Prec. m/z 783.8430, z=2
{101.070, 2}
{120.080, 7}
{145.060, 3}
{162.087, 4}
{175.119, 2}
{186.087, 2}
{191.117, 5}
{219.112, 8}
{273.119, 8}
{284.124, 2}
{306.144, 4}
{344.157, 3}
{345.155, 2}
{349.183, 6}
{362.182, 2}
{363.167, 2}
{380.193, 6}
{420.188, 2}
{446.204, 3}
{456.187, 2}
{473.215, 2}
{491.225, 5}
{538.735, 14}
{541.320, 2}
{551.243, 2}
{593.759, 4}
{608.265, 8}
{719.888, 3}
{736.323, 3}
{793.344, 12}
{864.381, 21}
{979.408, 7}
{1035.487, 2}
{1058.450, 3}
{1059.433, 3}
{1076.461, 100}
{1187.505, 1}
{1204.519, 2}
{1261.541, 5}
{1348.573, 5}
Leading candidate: FASGQPDAGQGSDSSR
How sure: secure
Also possible: none close
Error: +0.5 ppm
Matched intensity: 91%
Backbone bonds with an ion: 12 of 15
Source protein: RRM domain-containing protein (TGME49_206670, S8F8N1)
Neutral mass: 1565.671 Da
Peak labels:
101.070 → imm. Q
120.080 → imm. F
145.060 → internal SG
175.119 → y1
186.087 → internal GQ
191.117 → a2
219.112 → b2
273.119 → internal SGQ
284.124 → internal PDA
306.144 → b3
344.157 → internal ASGQ
345.155 → b4-H2O
349.183 → y3
363.167 → b4
446.204 → y4-H2O
473.215 → b5-H2O
491.225 → b5
538.735 → y11^2
551.243 → y5
593.759 → y12-H2O^2
608.265 → y6
736.323 → y7
793.344 → y8
864.381 → y9
979.408 → y10
1058.450 → y11-H2O
1059.433 → y11-NH3
1076.461 → y11
1204.519 → y12
1261.541 → y13
1348.573 → y14

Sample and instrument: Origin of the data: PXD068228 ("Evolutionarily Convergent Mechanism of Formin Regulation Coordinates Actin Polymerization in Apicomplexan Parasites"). Organism(s): Toxoplasma gondii ME49. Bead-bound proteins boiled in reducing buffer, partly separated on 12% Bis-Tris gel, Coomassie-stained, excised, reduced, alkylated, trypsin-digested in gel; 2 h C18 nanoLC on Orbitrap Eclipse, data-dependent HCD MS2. Conditions of this sample: strain: ME49; extract: in-gel tryptic digest. Proteins were digested with trypsin. Acquired on Orbitrap Eclipse.